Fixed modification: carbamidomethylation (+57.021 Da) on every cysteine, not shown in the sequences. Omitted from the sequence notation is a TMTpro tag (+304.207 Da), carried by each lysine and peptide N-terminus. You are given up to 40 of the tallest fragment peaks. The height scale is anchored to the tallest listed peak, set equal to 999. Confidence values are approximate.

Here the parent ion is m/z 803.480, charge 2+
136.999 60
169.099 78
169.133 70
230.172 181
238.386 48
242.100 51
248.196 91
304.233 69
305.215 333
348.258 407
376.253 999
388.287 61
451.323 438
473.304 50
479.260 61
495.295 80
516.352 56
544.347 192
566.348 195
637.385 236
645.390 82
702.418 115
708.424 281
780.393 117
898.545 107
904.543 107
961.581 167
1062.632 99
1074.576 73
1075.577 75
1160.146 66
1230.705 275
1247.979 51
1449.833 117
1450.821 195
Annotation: 169.10 int(PA), 305.22 cleaved tag, 348.26 a1, 376.25 b1, 451.32 y1, 473.30 b2, 516.35 a3, 544.35 b3, 566.35 y2, 637.39 y3, 645.39 b4, 702.42 b5, 708.42 y4, 898.55 b7, 904.54 y6, 961.58 y7, 1062.63 y8, 1230.71 y10
Candidate sequences:
  APATGPVAADK 0.99
Calculated mass: 1604.9383 Da
Intensity explained: 74%
Bonds covered: 9 of 10
Protein match: Potassium/sodium hyperpolarization-activated cyclic nucleotide-gated channel 1 (Hcn1, O88704)
Protein positions: 25-35
Protein's organism: Mus musculus
Precursor neutral mass: 1604.945 Da
Residues whose order the peaks leave open: P6-V7

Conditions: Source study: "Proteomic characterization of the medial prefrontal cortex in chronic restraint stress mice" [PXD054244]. The sample was obtained from Mus musculus. Conditions of this sample: material: medial prefrontal cortex. The peptides result from digestion with trypsin. Instrument used: Orbitrap Fusion Lumos.